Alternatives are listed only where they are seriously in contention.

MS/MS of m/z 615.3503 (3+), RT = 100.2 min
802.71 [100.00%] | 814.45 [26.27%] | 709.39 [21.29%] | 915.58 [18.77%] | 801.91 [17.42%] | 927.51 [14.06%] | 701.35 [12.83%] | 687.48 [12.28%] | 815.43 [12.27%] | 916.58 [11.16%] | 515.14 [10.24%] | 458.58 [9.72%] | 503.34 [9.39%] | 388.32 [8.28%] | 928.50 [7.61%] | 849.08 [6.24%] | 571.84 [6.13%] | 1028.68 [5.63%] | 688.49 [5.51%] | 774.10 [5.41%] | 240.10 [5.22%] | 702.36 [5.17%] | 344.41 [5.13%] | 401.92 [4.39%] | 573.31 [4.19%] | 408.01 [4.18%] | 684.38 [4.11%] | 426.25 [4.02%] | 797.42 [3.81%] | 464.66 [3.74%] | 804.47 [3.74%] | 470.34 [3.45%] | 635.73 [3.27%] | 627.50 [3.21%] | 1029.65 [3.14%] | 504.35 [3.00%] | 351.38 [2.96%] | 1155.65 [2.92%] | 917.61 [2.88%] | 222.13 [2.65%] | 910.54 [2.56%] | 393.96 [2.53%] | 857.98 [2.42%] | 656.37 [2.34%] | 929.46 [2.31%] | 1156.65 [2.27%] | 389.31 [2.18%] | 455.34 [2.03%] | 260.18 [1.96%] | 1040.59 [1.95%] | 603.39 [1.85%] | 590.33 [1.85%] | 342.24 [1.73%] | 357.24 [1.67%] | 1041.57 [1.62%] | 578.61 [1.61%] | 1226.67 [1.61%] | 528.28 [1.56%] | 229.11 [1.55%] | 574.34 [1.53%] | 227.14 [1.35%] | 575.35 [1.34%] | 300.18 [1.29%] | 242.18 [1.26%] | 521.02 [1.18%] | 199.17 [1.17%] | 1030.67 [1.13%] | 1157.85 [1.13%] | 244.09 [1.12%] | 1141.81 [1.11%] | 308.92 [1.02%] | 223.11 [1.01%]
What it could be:
  DVKTNMNLIEIKNALK - 0.90
  DVKTNMNLIIEKNALK - 0.05
Two adjacent residues could be the other way round.
Precursor error: +2.9 ppm; Matched intensity: 13%; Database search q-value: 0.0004; Neutral mass: 1843.029 Da; Residues whose order the peaks leave open: D1-T4, N5-M6, N7-L8, E10-I11, K12-K16
Matched peaks for the leading candidate: 701.35: y12 2+, 515.14: b9 2+, 458.58: b8 2+, 573.31: y5, 426.25: b4-H2O, 797.42: y7-H2O, 464.66: y8 2+, 1155.65: y10, 910.54: y8-H2O, 1156.65: y10 13C, 574.34: y5 13C

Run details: Proteins were digested with trypsin. The fragment scans are low resolution (about ±0.5 m/z).